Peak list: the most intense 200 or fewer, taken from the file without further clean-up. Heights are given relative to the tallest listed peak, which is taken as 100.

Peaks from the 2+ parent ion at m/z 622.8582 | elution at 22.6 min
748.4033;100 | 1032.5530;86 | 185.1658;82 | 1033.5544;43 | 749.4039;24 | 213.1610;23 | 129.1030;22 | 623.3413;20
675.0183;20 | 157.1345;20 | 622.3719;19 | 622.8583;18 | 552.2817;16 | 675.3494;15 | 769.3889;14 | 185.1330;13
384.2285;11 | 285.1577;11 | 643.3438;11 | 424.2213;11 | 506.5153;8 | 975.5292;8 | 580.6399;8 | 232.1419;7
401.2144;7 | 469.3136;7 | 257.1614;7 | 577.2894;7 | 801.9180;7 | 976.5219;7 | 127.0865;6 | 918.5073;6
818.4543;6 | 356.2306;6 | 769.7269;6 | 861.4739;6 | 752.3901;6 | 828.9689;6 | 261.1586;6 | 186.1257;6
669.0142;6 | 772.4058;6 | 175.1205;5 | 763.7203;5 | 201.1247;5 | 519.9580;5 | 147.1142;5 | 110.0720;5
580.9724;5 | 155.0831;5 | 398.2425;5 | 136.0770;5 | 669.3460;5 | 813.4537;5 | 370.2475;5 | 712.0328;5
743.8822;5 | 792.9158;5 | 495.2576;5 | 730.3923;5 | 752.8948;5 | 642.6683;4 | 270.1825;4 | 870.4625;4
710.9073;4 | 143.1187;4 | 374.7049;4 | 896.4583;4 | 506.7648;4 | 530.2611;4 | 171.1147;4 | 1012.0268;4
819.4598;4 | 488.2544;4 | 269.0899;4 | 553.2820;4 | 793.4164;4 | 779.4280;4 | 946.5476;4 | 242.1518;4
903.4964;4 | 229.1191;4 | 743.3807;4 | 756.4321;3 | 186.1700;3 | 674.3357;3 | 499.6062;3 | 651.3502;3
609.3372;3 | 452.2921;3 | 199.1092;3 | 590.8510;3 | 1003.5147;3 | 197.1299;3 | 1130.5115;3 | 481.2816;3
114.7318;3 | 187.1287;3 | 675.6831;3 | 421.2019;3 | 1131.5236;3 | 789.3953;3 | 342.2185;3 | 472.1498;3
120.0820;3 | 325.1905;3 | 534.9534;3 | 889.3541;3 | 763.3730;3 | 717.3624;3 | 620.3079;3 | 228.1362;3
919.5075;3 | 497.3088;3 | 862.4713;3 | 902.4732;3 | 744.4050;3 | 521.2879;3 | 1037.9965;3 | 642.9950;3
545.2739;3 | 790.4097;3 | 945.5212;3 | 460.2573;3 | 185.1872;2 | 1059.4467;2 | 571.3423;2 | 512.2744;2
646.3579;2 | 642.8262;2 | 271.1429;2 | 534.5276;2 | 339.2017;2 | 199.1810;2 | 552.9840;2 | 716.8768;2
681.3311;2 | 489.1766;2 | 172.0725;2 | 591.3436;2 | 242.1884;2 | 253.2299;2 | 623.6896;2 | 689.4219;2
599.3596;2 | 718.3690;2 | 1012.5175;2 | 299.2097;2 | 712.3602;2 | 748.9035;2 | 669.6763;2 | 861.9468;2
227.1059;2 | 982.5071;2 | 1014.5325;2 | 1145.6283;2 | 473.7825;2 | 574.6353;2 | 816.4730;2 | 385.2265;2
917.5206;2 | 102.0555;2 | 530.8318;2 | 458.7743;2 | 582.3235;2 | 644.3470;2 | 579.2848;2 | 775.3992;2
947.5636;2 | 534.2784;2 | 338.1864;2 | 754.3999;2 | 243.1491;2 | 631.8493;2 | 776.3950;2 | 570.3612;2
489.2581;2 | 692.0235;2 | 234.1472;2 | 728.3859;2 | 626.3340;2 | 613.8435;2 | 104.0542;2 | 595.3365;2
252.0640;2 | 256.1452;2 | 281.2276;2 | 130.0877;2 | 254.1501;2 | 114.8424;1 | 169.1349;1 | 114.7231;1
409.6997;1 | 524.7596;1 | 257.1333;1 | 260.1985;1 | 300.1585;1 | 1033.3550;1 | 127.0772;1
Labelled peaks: 147.1142 is y1; 261.1586 is y3; 424.2213 is y4; 495.2576 is y5; 552.2817 is y6; 651.3502 is y7; 748.4033 is y8; 374.7049 is y8^2+; 918.5073 is y10; 975.5292 is y11; 1032.5530 is y12; 1145.6283 is y13; 213.1610 is b2; 270.1825 is b3; 384.2285 is b5; 497.3088 is b6; 129.1030 is y1-H2O; 130.0877 is y1-NH3; 186.1257 is y2-H2O; 185.1658 is a2; 242.1884 is a3; 356.2306 is a5; 469.3136 is a6; 613.8435 is prec-H2O^2+; 622.8583 is prec^2+; 143.1187 is internal-IG-CO; 169.1349 is internal-PV-CO; 171.1147 is internal-IG; 172.0725 is internal-GGG; 197.1299 is internal-PV; 228.1362 is internal-IGG; 254.1501 is internal-PVG; 285.1577 is internal-IGGG; 325.1905 is internal-GGLP; 488.2544 is internal-PVGAY; 545.2739 is internal-PVGAYG; 136.0770 is immonium Y; 186.1700 is a2 isotope; 489.2581 is internal-PVGAY isotope; 553.2820 is y6 isotope; 749.4039 is y8 isotope; 919.5075 is y10 isotope; 1033.5544 is y12 isotope
Sequence: VIGGGLPVGAYGGK - 0.99
Mods: none | Elemental formula: C57H93N15O16 | Mass error: +7.5 ppm | Explained intensity: 48% | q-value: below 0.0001 | Taxon: Acididesulfobacillus acetoxydans | Observed mass: 1243.702 Da

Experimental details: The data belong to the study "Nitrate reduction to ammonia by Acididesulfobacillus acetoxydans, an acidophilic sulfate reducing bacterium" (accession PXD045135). Sample species: Acididesulfobacillus acetoxydans. The sample: strain: DSM 29876; material: cells; medium: anoxic basal medium with glycerol and yeast extract; time: mid-exponential phase; treatment: sulfate as electron acceptor (20 mM sulfate). Digestion enzyme: trypsin. Mass spectrometer: Orbitrap Exploris 480. Fragmentation method: HCD.